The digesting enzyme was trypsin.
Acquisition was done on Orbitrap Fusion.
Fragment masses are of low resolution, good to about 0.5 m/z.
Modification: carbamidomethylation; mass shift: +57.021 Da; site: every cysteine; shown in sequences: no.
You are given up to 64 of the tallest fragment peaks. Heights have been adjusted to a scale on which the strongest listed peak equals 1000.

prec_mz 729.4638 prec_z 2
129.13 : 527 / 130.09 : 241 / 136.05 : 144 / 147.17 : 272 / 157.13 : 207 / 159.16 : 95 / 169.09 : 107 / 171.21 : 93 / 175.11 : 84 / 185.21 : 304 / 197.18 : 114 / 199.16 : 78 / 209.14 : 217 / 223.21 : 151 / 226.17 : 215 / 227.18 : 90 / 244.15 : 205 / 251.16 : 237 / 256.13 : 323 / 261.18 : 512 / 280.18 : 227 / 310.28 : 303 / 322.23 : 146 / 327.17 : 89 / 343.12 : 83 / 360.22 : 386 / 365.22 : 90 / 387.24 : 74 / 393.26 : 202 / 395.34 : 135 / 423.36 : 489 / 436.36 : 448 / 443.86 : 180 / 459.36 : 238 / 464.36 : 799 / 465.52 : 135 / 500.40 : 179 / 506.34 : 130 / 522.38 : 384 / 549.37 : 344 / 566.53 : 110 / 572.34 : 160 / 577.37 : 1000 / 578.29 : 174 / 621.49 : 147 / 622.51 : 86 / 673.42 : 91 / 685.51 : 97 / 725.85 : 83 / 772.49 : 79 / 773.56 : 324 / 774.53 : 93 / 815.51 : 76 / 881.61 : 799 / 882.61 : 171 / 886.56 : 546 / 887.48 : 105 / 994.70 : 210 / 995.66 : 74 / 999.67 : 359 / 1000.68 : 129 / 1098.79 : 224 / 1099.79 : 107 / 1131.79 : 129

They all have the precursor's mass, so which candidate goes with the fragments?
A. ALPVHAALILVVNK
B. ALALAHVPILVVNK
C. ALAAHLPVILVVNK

ALAAHLPVILVVNK, choice C. Matches (b and y ions) = 15 for A, 18 for B and 24 for C.

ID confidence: confident, 99%
Fragment matches: 129.13 = y1-H2O+ | 147.17 = y1+ | 157.13 = a2+ | 185.21 = b2+ | 244.15 = y2-NH3+ | 256.13 = b3+ | 261.18 = y2+ | 327.17 = b4+ | 360.22 = y3+ | 387.24 = b8++ | 443.86 = b9++ | 459.36 = y4+ | 464.36 = b5+ | 465.52 = b5+ M+1 | 500.40 = b10++ | 549.37 = a6+ | 566.53 = y10++ | 572.34 = y5+ | 577.37 = b6+ | 578.29 = b6+ M+1 | 685.51 = y6+ | 773.56 = b8+ | 774.53 = b8+ M+1 | 881.61 = y8+ | 882.61 = y8+ M+1 | 886.56 = b9+ | 887.48 = b9+ M+1 | 994.70 = y9+ | 995.66 = y9+ M+1 | 999.67 = b10+ | 1000.68 = b10+ M+1 | 1098.79 = b11+ | 1099.79 = b11+ M+1 | 1131.79 = y10+